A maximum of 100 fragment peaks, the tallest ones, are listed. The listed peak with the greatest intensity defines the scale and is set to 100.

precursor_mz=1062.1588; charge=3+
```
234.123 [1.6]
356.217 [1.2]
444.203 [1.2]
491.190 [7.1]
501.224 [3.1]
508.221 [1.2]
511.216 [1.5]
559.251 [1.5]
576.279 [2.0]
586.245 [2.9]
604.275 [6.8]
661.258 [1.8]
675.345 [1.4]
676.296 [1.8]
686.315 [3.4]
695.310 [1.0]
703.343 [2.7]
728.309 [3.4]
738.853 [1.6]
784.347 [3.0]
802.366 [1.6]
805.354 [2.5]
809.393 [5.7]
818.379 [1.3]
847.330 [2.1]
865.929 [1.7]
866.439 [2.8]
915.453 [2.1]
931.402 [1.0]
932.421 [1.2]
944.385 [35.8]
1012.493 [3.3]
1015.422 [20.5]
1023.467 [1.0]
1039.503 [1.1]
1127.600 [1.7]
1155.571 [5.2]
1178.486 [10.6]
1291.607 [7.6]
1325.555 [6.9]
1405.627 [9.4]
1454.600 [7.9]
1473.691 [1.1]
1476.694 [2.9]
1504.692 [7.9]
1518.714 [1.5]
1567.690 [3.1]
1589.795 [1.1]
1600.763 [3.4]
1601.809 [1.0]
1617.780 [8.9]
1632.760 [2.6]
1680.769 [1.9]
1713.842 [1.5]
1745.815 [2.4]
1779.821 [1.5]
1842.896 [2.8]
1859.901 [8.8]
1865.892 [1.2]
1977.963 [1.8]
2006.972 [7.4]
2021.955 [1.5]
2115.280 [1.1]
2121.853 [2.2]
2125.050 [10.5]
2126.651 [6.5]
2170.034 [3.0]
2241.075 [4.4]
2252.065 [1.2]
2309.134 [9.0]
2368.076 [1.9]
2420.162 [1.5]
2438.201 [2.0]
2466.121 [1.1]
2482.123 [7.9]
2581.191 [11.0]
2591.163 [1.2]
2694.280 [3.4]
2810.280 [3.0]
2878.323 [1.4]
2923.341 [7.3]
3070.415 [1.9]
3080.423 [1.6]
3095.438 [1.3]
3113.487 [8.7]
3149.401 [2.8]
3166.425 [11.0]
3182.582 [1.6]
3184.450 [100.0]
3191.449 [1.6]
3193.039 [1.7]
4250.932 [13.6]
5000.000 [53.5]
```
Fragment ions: 444.203 y3 | 501.224 y4 | 661.258 y5 | 847.330 y6 | 944.385 y7 | 1015.422 y8 | 508.221 y8(2+) | 1178.486 y9 | 1325.555 y10 | 1454.600 y11 | 1567.690 y12 | 784.347 y12(2+) | 1680.769 y13 | 1779.821 y14 | 2923.341 y24 | 3070.415 y25 | 1405.627 b12 | 1504.692 b13 | 1617.780 b14 | 809.393 b14(2+) | 865.929 b15(2+) | 1859.901 b16 | 2006.972 b17 | 2170.034 b18 | 2241.075 b19 | 2878.323 b24 | 1600.763 b14-NH3 | 1713.842 b15-NH3 | 1842.896 b16-NH3 | 234.123 a2 | 1476.694 a13 | 3184.450 precursor | 356.217 int LIE | 511.216 int EFYA
Hits:
1. NFDEIVNDNTKDVLIEFYAPWC[Carbamidomethyl]GHC[Carbamidomethyl]K	possible
2. NFEEIVNDNSKDVLIEFYAPWC[Carbamidomethyl]GHC[Carbamidomethyl]K	possible
Precursor neutral mass: 3183.455 Da

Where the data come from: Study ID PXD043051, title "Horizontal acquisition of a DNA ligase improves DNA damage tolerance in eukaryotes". Species sampled: Adineta vaga. Recorded for this sample: material: whole animal soluble protein extract. Protein cleavage by trypsin. Note that the instrument was timsTOF Pro.